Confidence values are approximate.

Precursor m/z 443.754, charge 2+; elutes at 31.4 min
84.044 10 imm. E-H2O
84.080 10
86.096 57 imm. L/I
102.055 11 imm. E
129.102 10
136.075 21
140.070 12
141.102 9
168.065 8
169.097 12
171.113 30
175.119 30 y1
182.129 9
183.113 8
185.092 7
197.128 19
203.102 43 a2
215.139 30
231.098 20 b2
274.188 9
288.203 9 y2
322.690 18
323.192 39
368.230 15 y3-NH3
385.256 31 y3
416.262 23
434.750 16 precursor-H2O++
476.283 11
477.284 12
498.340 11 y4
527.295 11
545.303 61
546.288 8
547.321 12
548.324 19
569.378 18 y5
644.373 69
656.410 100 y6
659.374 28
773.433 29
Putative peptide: TESALPLR
Estimated probability: 99%
Mods: none
Calculated mass: 885.4920 Da
Cleavages seen: 6 of 7
Source protein: Metallo-beta-lactamase domain-containing protein (TGME49_231150, A0A125YRU0)
Location: 280-287
Precursor neutral mass: 885.493 Da
Order not shown by the fragments: T1-E2

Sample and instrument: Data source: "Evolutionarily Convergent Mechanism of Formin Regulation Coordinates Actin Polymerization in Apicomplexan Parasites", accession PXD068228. The sample was obtained from Toxoplasma gondii ME49. Cleavage enzyme: trypsin. Instrument for these spectra: Orbitrap Eclipse.